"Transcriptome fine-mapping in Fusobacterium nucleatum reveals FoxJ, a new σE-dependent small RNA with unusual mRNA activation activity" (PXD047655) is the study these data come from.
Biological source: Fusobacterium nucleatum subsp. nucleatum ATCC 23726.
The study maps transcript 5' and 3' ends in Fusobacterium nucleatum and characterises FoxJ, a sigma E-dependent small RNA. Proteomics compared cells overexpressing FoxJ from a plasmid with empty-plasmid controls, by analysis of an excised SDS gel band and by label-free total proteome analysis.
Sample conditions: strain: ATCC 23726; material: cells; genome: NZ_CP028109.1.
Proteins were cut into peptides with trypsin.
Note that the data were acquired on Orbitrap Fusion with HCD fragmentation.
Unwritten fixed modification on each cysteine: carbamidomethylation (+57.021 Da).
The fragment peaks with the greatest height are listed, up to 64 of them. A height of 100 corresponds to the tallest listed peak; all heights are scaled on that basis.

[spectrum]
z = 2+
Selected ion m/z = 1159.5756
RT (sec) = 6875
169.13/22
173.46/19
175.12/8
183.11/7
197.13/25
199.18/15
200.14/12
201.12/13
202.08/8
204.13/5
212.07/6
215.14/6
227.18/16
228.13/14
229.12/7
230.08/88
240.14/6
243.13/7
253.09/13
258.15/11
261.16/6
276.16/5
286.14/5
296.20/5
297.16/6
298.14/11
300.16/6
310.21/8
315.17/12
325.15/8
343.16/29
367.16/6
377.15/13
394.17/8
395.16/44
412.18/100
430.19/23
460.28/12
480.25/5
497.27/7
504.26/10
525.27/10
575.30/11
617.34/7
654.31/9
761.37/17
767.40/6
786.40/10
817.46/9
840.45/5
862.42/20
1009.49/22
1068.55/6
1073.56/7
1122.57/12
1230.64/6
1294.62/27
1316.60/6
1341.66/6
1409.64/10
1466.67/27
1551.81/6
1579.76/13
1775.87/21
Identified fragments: 276.16 (y2) | 460.28 (y4) | 575.30 (y5) | 761.37 (y7) | 862.42 (y8) | 1009.49 (y9) | 1122.57 (y10) | 1294.62 (y12) | 1409.64 (y13) | 1466.67 (y14) | 1579.76 (y15) | 1775.87 (y17) | 230.08 (b2) | 343.16 (b3) | 430.19 (b4) | 258.15 (y2-H2O) | 212.07 (b2-H2O) | 325.15 (b3-H2O) | 412.18 (b4-H2O) | 525.27 (b5-H2O) | 202.08 (a2) | 315.17 (a3) | 169.13 (int. PV-CO) | 183.11 (int. IS-H2O) | 197.13 (int. PV) | 200.14 (int. NI-CO) | 201.12 (int. IS) | 215.14 (int. LE-CO) | 228.13 (int. NI) | 229.12 (int. DI) | 243.13 (int. LE) | 261.16 (int. IF) | 286.14 (int. IGN[+0.9840]) | 300.16 (int. DAL) | 310.21 (int. IPV)
Candidates, best first: {"DNISIPVIGN[+0.9840]GDIFTGEDALEK": "almost certain, 99%"}
Modifications: deamidation on N10; Calculated monoisotopic mass: 2317.1325 Da; Precursor error: +1.8 ppm; Cleavages seen: 15 of 21; Organism: Fusobacterium nucleatum; Neutral mass: 2317.137 Da; Stretches of unproven order: D1-N2, P6-V7, G11-D12, G16-E17, A19-L20, E21-K22